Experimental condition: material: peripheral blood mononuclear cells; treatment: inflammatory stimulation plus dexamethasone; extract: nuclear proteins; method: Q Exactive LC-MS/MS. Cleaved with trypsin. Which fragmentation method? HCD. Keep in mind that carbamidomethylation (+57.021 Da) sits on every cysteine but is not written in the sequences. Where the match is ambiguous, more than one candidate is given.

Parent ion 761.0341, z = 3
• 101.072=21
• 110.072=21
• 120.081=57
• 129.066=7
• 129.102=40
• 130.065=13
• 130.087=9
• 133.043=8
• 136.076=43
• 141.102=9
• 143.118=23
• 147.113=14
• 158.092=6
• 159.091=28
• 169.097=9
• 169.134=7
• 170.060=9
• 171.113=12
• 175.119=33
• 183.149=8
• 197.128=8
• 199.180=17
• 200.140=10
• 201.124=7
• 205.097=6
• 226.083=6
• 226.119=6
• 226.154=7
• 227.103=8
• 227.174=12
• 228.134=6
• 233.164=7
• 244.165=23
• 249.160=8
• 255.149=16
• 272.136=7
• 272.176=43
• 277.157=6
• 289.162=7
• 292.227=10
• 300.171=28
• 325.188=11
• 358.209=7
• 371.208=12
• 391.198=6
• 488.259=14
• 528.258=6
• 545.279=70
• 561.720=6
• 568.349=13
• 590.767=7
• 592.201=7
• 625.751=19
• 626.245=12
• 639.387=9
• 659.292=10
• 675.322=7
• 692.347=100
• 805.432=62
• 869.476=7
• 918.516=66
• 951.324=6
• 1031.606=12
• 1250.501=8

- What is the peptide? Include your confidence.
  WLACQSM(ox)DNQILIFGAQNR
Match confidence: confident

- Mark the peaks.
  101.07: immonium Q | 120.08: immonium F | 129.07: int. GA | 133.04: immonium C(cam) | 158.09: y1-NH3 | 159.09: immonium W | 175.12: y1 | 199.18: int. IL-CO | 205.10: int. FG | 227.17: int. IL | 272.14: y2-NH3 | 272.18: a2 | 289.16: y2 | 300.17: b2 | 371.21: b3 | 488.26: y4 | 528.26: y5-NH3 | 545.28: y5 | 659.29: b5 | 675.32: y6-NH3 | 692.35: y6 | 805.43: y7 | 918.52: y8 | 1031.61: y9 | 1250.50: b10